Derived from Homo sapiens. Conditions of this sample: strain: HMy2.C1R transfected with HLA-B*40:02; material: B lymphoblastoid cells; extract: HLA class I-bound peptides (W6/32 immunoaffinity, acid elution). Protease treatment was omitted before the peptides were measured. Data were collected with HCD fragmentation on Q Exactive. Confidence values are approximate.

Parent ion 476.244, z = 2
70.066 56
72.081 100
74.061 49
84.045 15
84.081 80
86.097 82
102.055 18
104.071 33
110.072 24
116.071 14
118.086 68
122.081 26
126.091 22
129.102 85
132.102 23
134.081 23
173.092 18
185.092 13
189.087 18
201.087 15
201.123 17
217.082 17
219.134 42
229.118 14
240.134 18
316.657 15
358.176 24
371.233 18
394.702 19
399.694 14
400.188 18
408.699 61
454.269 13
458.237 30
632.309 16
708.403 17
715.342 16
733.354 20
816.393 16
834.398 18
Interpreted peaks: 118.086 y(1); 219.134 y(2); 371.233 b(3); 632.309 b(5); 316.657 b(5)(2+); 733.354 b(6); 834.398 b(7); 201.123 y(2)-H2O; 240.134 b(2)-H2O; 715.342 b(6)-H2O; 358.176 b(6)-H2O(2+); 816.393 b(7)-H2O; 408.699 b(7)-H2O(2+); 72.081 Imm-V; 74.061 Imm-T; 84.045 Imm-E-H2O; 84.081 Imm-K-NH3; 86.097 Imm-L/I; 102.055 Imm-E
Ranking:
1. KEINM[Oxidation]TTV: 99%
Mods: oxidation on M5
Chemical formula: C39H70N10O15S
Monoisotopic mass: 950.4743 Da
Explained intensity: 57%
Protein match: DNA replication ATP-dependent helicase/nuclease DNA2 (DNA2, P51530)
Location: 536-543
Protein's organism: Homo sapiens
Precursor neutral mass: 950.473 Da
Order taken from the database: K1-I3, N4-M5